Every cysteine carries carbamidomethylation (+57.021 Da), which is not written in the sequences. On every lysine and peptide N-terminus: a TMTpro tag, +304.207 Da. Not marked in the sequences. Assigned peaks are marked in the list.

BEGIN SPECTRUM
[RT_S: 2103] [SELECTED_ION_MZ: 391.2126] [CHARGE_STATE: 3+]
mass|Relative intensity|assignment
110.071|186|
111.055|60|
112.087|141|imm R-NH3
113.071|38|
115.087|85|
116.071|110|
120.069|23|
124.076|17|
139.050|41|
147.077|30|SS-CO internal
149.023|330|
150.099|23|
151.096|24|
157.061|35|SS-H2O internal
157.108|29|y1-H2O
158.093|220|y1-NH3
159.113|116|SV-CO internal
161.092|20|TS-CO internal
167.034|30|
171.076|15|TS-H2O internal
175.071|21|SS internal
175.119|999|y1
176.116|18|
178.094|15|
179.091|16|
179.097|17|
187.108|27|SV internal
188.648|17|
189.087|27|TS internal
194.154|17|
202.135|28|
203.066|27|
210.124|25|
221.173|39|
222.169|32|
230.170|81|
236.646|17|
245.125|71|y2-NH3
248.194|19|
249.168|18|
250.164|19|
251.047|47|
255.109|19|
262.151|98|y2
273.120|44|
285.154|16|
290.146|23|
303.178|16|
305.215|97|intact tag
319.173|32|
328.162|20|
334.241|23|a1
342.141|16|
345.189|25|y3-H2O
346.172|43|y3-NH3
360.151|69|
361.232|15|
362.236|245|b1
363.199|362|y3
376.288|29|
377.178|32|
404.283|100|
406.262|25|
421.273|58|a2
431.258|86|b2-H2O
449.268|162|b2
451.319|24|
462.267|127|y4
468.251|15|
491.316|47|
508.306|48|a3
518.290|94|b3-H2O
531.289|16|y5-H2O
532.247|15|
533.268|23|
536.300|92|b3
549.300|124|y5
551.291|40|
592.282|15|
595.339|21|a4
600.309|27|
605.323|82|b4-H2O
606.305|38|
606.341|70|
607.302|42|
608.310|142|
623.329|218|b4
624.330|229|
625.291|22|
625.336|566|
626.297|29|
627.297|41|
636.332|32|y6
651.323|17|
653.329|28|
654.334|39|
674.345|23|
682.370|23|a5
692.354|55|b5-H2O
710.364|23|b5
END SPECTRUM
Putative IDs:
1. GSSSSVTSR - 99%
Molecular formula: C40[13C]7H83N13[15N]2O19; Monoisotopic mass: 1170.6165 Da; Precursor error: -0.5 ppm; Explained intensity: 54%; Backbone bonds with an ion: 8 of 8; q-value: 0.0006; Protein match: Desmin (DES, P17661); Location: 44-52; Organism: Homo sapiens; Neutral mass: 1170.616 Da

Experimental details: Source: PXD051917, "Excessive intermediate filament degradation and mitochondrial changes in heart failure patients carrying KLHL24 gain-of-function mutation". Taxon: Homo sapiens. Digestion of the proteins employed trypsin. The fragmentation method was HCD, and the measurements were made on Orbitrap Exploris 480.